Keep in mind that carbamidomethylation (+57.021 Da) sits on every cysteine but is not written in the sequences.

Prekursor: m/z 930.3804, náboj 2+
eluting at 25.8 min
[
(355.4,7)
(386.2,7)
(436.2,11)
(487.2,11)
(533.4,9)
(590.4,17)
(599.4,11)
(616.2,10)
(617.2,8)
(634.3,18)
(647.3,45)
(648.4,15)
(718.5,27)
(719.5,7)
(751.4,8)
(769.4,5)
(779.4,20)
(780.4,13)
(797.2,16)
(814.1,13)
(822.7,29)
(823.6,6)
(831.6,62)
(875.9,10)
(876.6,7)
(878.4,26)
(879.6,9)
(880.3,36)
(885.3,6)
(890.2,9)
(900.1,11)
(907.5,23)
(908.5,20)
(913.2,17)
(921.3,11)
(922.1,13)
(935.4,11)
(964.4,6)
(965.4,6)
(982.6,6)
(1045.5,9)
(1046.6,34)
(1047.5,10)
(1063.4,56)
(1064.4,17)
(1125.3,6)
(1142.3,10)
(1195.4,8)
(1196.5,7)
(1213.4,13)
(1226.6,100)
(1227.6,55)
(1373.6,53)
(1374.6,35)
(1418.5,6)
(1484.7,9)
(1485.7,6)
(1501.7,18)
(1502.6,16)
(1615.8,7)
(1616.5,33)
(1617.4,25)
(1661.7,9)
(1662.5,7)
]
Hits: {"TPCQFYQGCAGGCEPK": "99%"}
Modifications: only the fixed ones
Theoretical neutral mass: 1858.7437 Da
Matched intensity: 76%
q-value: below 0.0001
Assignments:
ion	m/z
y11	1226.6
y14++	831.6
y10	1063.4
y11 iso1	1227.6
y12	1373.6
y6	647.3
y15++	880.3
y12 iso1	1374.6
b14	1616.5
y7	718.5
y8	878.4
b14 iso1	1617.4
b7-H2O	907.5
b6-H2O	779.4
b5	634.3
y13	1501.7
y5	590.4
y10 iso1	1064.4
b6	797.2
y13 iso1	1502.6
y6 iso1	648.4
b10	1213.4
y9	935.4
b4	487.2
prec-H2O++	921.3
b5-H2O	616.2
y14	1661.7
y13-NH3	1484.7
y4	533.4
y8 iso1	879.6
y10-H2O	1045.5
b10-H2O	1195.4
y13++	751.4
y7 iso1	719.5
y14 iso1	1662.5
b8-NH3	965.4
b8	982.6
y13-NH3 iso1	1485.7
b8-H2O	964.4
a6	769.4

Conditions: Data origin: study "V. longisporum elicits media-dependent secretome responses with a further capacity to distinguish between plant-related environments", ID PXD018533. Biological source: Verticillium longisporum. Experimental condition: strain: Vl43; material: culture supernatant (exoproteome); medium: simulated xylem medium; time: 4 days in test medium after 4 days pre-culture. enzyme=trypsin. Acquisition: CID on LTQ Orbitrap Velos. Fragment tolerance: 0.5 m/z.